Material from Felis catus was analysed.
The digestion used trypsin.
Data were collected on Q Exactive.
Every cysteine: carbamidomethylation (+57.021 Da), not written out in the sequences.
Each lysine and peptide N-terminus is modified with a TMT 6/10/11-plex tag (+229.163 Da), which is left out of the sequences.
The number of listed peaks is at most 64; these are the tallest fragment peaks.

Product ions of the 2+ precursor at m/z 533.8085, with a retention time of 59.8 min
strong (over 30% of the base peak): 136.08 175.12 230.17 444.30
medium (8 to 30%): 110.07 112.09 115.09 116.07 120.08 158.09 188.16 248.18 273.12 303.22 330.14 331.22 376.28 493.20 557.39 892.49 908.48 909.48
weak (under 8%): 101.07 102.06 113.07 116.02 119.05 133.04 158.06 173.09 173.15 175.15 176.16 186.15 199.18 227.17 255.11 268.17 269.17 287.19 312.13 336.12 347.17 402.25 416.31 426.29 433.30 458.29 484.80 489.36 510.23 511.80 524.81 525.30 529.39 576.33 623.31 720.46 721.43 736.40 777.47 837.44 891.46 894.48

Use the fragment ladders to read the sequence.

The precursor's neutral mass is 1065.602 Da, given m/z 533.8085 and charge 2+.

With water plus a proton (19.018) as the starting point, the y ladder from the C-terminus reads:
y1 175.12: +156.10 = R
y3 347.17: +172.05 = a gap that could be D + G
y4 510.23: +163.06 = Y
y5 623.31: +113.08 = L/I
y6 736.40: +113.09 = L/I
How far from the last y ion to MH+? 330.21 = T with the terminal +229.16

Here is the b series, read from the N-terminus and starting from a proton (1.007):
b1 331.22: +330.21 = T with the terminal +229.16
b2 444.30: +113.08 = L/I
b3 557.39: +113.09 = L/I
b4 720.46: +163.07 = Y
b5 777.47: +57.01 = G
b6 892.49: +115.02 = perhaps D
Subtracting water and the last b ion from MH+: 156.11 = R

The steps fix TLLYG<gap 115.02>R, where a mass stands for residues that they leave open. I and L are not distinguished.

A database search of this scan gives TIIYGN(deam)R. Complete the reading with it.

Gap 115.02 -> N(deam) (115.027)
Peptide mass: 1065.602 Da (calculated).

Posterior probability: 0.99
Annotation: 112.09 is Imm-R-NH3, 136.08 is Imm-Y, 158.09 is y(1)-NH3, 175.12 is y(1), 199.18 is int II-CO, 227.17 is int II, 230.17 is intact tag, 273.12 is y(2)-NH3, 303.22 is a(1), 330.14 is y(3)-NH3, 331.22 is b(1), 336.12 is int YGN(deam), 347.17 is y(3), 416.31 is a(2), 426.29 is b(2)-H2O, 444.30 is b(2), 493.20 is y(4)-NH3, 510.23 is y(4), 524.81 is precursor-H2O++, 529.39 is a(3), 557.39 is b(3), 623.31 is y(5), 720.46 is b(4), 736.40 is y(6), 777.47 is b(5), 892.49 is b(6)